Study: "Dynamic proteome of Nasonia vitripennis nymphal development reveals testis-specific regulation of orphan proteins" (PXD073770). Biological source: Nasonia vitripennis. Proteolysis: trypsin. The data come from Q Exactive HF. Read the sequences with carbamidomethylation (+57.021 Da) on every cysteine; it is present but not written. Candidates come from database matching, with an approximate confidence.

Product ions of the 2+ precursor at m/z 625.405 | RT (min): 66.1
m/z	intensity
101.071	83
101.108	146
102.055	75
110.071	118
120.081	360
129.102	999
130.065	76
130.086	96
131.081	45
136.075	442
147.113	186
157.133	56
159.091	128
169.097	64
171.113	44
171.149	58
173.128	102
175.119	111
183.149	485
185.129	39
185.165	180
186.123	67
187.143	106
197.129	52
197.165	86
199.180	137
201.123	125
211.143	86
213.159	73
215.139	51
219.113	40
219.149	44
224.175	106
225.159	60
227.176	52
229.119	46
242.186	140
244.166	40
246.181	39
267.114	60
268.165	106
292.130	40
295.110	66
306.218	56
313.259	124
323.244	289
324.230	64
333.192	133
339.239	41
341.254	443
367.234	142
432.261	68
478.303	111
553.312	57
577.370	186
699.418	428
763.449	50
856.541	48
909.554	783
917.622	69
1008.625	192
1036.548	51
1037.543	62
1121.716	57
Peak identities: 147.11 is y1 | 333.19 is y2 | 432.26 is y3 | 699.42 is y6 | 909.55 is y8 | 1008.63 is y9 | 1121.72 is y10 | 242.19 is b2 | 341.25 is b3 | 917.62 is b9 | 129.10 is y1-H2O | 130.09 is y1-NH3 | 224.18 is b2-H2O | 225.16 is b2-NH3 | 323.24 is b3-H2O | 324.23 is b3-NH3 | 101.11 is a1 | 313.26 is a3 | 268.17 is PAV internal | 367.23 is PAVV internal | 478.30 is PIPAV internal | 553.31 is PAVVW internal | 577.37 is PIPAVV internal | 159.09 is imm(W)
Assignment: KLVPIPAVVWK
Match confidence: 99%
Competing matches: none found
Modifications: none
Matched intensity: 57%
Backbone bonds with an ion: 7 of 10
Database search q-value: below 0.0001
Protein match: Serpin domain-containing protein (A0A7M7QHV4)
Stretches of unproven order: P4-I5, P6-V8